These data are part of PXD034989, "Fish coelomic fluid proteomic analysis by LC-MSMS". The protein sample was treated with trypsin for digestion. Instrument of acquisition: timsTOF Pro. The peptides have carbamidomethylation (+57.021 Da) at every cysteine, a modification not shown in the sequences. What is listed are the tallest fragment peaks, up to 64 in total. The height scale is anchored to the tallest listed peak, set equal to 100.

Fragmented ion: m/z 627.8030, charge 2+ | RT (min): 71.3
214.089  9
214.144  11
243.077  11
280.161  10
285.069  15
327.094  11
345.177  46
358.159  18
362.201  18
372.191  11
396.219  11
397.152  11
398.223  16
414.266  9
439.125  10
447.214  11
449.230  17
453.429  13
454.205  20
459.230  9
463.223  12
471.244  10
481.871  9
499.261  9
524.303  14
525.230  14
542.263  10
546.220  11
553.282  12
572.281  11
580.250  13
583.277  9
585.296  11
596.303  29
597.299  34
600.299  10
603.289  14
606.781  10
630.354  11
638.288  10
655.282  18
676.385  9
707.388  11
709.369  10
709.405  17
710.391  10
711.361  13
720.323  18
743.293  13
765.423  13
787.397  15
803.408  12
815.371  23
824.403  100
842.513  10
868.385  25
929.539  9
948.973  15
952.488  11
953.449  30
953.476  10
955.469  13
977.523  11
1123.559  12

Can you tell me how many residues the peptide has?
Residue count: 11.

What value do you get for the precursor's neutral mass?
Neutral mass: 1253.591 Da; formula: (m/z − 1.00728) × 2.

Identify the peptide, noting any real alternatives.
MGLEDIFSQSK
ID confidence: secure

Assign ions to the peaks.
824.403 y7; 345.177 y3-NH3; 953.449 y8; 596.303 y5; 362.201 y3; 358.159 int LED; 449.230 y4; 1123.559 y10; 553.282 y10-H2O++; 546.220 b5; 471.244 int LEDI; 709.369 y6

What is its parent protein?
Plasminogen activator inhibitor 1 (A0A8C2EZE1, Cyprinus carpio), residues 315 to 325 (not unique: other genes encoding it, 7).

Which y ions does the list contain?
y3, y4, y5, y6, y7, y8 and y10.